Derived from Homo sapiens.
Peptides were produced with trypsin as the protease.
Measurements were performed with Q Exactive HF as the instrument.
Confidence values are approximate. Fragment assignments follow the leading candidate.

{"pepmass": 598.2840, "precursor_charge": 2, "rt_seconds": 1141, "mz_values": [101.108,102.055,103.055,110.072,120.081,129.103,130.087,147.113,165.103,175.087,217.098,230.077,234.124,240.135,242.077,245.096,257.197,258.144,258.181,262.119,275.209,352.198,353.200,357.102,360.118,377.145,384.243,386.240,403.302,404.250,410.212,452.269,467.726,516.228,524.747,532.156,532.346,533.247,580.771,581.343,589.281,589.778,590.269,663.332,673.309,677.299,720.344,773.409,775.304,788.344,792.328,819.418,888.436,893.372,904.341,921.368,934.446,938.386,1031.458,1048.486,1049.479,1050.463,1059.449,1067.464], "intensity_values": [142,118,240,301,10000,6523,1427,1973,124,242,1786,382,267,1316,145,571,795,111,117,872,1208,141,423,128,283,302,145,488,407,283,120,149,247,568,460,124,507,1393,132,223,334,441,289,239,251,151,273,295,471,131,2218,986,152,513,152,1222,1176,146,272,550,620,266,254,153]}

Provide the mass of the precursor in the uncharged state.
The neutral mass is 1194.553 Da, from (m/z − 1.00728) × 2.

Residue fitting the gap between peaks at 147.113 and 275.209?
The residue matching the gap of 128.096 is lysine (K), residue mass 128.095.

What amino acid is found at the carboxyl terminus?
Lysine, K.

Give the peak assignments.
147.113 y1+, 275.209 y2+, 404.250 y3+, 663.332 y6+, 533.247 b4+, 590.269 b5+, 677.299 b6+, 792.328 b7+, 921.368 b8+, 129.103 y1-H2O+, 130.087 y1-NH3+, 257.197 y2-H2O+, 258.181 y2-NH3+, 386.240 y3-H2O+, 775.304 b7-NH3+, 904.341 b8-NH3+, 1031.458 b9-H2O+, 893.372 a8+, 589.281 p-H2O++, 589.778 p-NH3++, 230.077 internal ND, 234.124 internal FN-CO, 240.135 internal EK-H2O, 258.144 internal EK, 262.119 internal FN, 377.145 internal FND, 101.108 imm K, 102.055 imm E, 120.081 imm F

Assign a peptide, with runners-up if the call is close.
RFNDGSDEKK, probability 0.90

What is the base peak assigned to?
That's imm F at m/z 120.081, in other words the immonium ion of phenylalanine.